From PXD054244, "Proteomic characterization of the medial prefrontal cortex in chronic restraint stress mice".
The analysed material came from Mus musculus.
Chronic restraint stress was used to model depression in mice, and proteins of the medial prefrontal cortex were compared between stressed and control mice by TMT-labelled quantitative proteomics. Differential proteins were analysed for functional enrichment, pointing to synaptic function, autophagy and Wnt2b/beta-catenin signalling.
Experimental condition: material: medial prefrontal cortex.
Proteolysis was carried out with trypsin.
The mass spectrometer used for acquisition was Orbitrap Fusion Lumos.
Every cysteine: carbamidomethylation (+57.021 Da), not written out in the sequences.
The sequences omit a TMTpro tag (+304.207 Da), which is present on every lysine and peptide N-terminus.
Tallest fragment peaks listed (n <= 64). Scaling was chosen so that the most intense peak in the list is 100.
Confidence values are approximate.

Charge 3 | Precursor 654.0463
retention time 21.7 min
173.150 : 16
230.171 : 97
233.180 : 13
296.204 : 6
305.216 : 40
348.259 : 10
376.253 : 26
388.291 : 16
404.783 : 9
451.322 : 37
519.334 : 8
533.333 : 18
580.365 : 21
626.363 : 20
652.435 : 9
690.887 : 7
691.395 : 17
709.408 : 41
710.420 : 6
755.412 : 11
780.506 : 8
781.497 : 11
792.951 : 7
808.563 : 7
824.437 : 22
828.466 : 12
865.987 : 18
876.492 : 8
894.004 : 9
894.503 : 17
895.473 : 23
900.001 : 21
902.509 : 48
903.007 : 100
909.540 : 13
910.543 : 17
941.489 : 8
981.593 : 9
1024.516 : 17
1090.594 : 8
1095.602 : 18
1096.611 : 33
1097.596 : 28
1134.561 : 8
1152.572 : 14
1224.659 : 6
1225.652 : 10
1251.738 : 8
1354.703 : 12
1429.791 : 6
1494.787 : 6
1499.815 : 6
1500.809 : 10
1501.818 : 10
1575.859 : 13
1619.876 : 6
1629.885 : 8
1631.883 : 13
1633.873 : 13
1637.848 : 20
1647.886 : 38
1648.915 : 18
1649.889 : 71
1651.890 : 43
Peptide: AKQEADEEK (0.99)
Modifications: only the fixed ones
Elemental formula: C66[13C]21H145N15[15N]6O28
Calculated monoisotopic mass: 1959.1095 Da
Precursor mass error: +3.9 ppm
Backbone bonds with an ion: 8 of 8
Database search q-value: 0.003
Protein: Ephrin type-A receptor 4 (Epha4, Q03137)
Protein positions: 579-587
Residues whose order the peaks leave open: none
Annotation: y1 (451.322), y2 (580.365), y3 (709.408), y4 (824.437), y5 (895.473), y6 (1024.516), y7 (1152.572), y8(2+) (792.951), b1 (376.253), b2 (808.563), b2(2+) (404.783), b4(2+) (533.333), b6(2+) (626.363), b7(2+) (690.887), b8(2+) (755.412), y3-H2O (691.395), y7-H2O (1134.561), a1 (348.259), whole tag (305.216)